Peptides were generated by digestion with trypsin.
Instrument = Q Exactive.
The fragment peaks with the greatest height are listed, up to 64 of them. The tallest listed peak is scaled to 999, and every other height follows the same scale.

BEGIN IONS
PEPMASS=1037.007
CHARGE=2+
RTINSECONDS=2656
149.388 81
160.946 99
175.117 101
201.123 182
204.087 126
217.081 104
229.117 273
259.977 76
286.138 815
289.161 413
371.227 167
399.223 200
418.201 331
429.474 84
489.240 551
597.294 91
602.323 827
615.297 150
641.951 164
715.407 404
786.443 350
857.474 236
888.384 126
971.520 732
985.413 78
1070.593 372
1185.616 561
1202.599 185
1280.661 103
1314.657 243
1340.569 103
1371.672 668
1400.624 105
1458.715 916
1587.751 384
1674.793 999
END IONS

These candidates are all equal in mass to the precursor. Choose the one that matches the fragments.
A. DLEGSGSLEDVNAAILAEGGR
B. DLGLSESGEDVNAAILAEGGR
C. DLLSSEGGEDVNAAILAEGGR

(B)

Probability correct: 0.99
Ions assigned: 175.117 y1 +R; 289.161 y3 +GG; 418.201 y4 +E; 489.240 y5 +A; 602.323 y6 +L; 715.407 y7 +I; 786.443 y8 +A; 857.474 y9 +A; 971.520 y10 +N; 1070.593 y11 +V; 1185.616 y12 +D; 1314.657 y13 +E; 1371.672 y14 +G; 1458.715 y15 +S; 1587.751 y16 +E; 1674.793 y17 +S; 229.117 b2 +DL; 286.138 b3 +G; 399.223 b4 +L; 615.297 b6 +SE; 888.384 b9 +SGE; 597.294 b6-H2O; 985.413 b10-H2O; 1340.569 b14-H2O; 201.123 a2; 371.227 a4; 217.081 internal SE